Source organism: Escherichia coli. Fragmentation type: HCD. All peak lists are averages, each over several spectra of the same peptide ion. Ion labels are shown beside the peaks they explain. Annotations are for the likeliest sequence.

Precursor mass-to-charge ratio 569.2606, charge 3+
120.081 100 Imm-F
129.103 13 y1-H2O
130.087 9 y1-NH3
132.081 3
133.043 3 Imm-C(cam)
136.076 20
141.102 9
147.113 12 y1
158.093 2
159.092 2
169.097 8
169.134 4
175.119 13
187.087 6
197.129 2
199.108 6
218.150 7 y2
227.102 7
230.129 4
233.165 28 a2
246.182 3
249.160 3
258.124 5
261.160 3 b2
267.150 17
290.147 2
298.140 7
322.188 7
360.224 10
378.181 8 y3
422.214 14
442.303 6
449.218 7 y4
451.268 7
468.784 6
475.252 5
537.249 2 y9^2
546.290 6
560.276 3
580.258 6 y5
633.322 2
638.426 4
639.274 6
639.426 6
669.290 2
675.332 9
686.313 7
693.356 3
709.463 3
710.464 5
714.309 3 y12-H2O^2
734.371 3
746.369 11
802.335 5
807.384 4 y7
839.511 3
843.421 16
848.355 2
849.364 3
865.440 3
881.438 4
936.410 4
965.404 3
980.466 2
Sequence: FIEENHENIMAC[Carbamidomethyl]AK
Conf.: 99%
Modified residues: carbamidomethylation on C12
Chemical formula: C72H112N20O24S2
Explained intensity: 41%
Backbone bonds with an ion: 8 of 13
Order taken from the database: F1-I2, E3-N5, H6-E7, N8-I9